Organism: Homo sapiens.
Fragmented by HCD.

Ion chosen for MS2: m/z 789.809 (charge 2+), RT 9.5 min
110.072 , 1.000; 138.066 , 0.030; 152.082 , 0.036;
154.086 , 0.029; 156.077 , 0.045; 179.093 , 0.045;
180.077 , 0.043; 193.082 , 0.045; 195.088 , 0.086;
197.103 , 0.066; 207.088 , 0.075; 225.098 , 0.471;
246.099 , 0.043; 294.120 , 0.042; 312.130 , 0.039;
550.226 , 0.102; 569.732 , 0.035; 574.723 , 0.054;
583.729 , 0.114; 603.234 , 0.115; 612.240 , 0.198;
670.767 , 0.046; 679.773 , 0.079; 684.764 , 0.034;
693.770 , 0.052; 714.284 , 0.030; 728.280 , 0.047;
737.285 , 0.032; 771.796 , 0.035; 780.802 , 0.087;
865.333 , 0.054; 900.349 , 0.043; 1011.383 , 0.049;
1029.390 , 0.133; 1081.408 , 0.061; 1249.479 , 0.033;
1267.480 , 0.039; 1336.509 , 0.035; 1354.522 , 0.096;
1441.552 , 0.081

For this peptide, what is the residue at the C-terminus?
Residue: serine (S).

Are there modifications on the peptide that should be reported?
Nope.

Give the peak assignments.
y2 +SS at 193.082, y5 +HGY at 550.226, y8 +GEE at 865.333, y10 +SE at 1081.408, y11 +W at 1267.480, y12 +S at 1354.522, y13 +S at 1441.552, b2 +HS at 225.098, b3 +S at 312.130, b6 +WSE at 714.284, b8 +GE at 900.349, b9 +E at 1029.390, b10++ +H at 583.729, b11++ +G at 612.240, b12++ +Y at 693.770, b13++ +S at 737.285, y11-H2O at 1249.479, y12-H2O at 1336.509, b2-H2O at 207.088, b3-H2O at 294.120, b9-H2O at 1011.383, b10-H2O++ at 574.723, b11-H2O++ at 603.234, b12-H2O++ at 684.764, b13-H2O++ at 728.280, a2 at 197.103, prec-H2O++ at 780.802, HG internal at 195.088, H immonium at 110.072

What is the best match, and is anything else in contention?
HSSWSEGEEHGYSS
Assignment confidence: 0.99

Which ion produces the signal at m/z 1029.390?
The ion at m/z 1029.390 is b9, corresponding to the first 9 residues (HSSWSEGEE), charge 1+.

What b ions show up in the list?
b2, b3, b6, b8, b9, b10, b11, b12 and b13.

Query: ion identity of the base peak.
m/z: 110.072 | Ion: H immonium | Description: the immonium ion of histidine